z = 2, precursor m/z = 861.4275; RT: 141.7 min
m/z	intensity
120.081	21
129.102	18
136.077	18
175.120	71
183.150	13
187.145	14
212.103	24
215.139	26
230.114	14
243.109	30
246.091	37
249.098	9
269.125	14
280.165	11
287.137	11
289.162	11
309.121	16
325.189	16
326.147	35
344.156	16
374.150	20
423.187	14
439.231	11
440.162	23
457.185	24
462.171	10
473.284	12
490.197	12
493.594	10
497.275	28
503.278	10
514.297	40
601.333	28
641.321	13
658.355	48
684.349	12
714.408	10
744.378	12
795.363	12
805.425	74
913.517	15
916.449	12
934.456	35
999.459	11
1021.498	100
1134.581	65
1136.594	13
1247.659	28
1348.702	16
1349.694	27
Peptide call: MNQTLLSEFGSPLER
How sure: secure
Calculated mass: 1720.8454 Da
Precursor error: -2.9 ppm
Backbone bonds with an ion: 11 of 14
Measured neutral mass: 1720.840 Da
Fragment ions: 120.081 -> imm F, 175.120 -> y1, 187.145 -> TL-CO internal, 212.103 -> QT-H2O internal, 215.139 -> TL internal, 230.114 -> QT internal, 243.109 -> NQ internal, 246.091 -> b2, 287.137 -> y2-NH3, 326.147 -> NQT-H2O internal, 344.156 -> NQT internal, 374.150 -> b3, 457.185 -> b4-H2O, 497.275 -> y4-NH3, 514.297 -> y4, 601.333 -> y5, 641.321 -> y6-NH3, 658.355 -> y6, 684.349 -> b6-NH3, 805.425 -> y7, 916.449 -> y8-H2O, 934.456 -> y8, 1021.498 -> y9, 1134.581 -> y10, 1247.659 -> y11, 1348.702 -> y12, 1349.694 -> y12 iso1

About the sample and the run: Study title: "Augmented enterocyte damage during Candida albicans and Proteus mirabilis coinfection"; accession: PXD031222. The study's record names Candida albicans and Proteus mirabilis HI4320. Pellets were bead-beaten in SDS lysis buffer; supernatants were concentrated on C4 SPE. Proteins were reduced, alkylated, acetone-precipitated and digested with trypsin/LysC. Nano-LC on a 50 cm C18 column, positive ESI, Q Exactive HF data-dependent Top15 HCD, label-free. Sample conditions: strain: HI4320; medium: KBM cell culture medium; treatment: none (unconditioned medium); time: 5 h. The enzyme used for digestion was trypsin. Instrument: Q Exactive HF.